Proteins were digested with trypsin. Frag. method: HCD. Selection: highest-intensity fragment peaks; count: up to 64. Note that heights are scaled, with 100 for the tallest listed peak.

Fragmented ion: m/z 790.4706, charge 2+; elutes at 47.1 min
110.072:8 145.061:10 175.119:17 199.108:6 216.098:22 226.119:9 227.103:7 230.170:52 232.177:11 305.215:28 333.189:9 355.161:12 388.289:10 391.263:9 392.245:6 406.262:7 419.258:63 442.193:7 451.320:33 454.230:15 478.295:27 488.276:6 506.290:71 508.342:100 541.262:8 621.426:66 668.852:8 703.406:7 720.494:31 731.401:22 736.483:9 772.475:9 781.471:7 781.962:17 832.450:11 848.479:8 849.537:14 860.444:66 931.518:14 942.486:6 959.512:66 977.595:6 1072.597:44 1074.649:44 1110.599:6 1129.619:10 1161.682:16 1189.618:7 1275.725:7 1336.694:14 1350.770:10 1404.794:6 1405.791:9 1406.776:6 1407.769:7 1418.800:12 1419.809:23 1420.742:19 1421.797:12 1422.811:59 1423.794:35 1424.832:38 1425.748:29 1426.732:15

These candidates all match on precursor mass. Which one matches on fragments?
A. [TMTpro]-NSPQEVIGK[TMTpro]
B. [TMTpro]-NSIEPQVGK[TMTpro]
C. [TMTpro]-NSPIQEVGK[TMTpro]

Choose A, [TMTpro]-NSPQEVIGK[TMTpro]. The matched b and y ions number 15 for A, 8 for B and 9 for C.

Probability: 99%
Assignments:
* 226.119 = internal PQ
* 305.215 = intact tag
* 355.161 = internal PQE
* 391.263 = a1
* 419.258 = b1
* 442.193 = internal SPQE
* 451.320 = y1
* 454.230 = internal PQEV
* 478.295 = a2
* 488.276 = b2-H2O
* 506.290 = b2
* 508.342 = y2
* 621.426 = y3
* 703.406 = a4
* 720.494 = y4
* 731.401 = b4
* 781.471 = p-H2O++
* 781.962 = p-NH3++
* 832.450 = a5
* 849.537 = y5
* 860.444 = b5
* 931.518 = a6
* 942.486 = b6-NH3
* 959.512 = b6
* 977.595 = y6
* 1072.597 = b7
* 1074.649 = y7
* 1129.619 = b8
* 1161.682 = y8